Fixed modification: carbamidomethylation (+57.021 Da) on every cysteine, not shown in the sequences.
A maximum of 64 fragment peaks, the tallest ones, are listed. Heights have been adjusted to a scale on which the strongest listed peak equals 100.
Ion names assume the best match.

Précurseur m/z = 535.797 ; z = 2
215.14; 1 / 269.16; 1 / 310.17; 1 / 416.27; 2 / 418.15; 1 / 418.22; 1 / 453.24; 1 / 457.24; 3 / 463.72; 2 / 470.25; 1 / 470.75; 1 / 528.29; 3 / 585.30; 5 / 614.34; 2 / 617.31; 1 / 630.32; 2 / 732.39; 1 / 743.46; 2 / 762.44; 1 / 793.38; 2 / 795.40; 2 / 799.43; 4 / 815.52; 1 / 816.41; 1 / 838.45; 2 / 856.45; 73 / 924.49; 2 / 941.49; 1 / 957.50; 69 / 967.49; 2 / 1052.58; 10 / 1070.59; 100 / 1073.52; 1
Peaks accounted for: 215.14 -> b2, 310.17 -> y2, 457.24 -> y3, 470.25 -> y7-H2O^2, 470.75 -> y7-NH3^2, 585.30 -> y4, 614.34 -> b5, 799.43 -> y5, 856.45 -> y6, 924.49 -> b7, 957.50 -> y7, 1070.59 -> parent
Assignment: ITGK[+86.0368]QFYK - 0.90
Monoisotopic mass: 1069.5808 Da
Intensity explained: 87%
Taxon: Mus musculus
Measured neutral mass: 1069.579 Da
Stretches of unproven order: none

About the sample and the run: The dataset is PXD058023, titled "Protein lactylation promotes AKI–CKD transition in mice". Source species: Mus musculus. Digestion of the proteins employed trypsin. Source instrument: timsTOF Pro. Peaks come from MaxQuant's processed lists, in which most multiply charged fragments are given as 1+.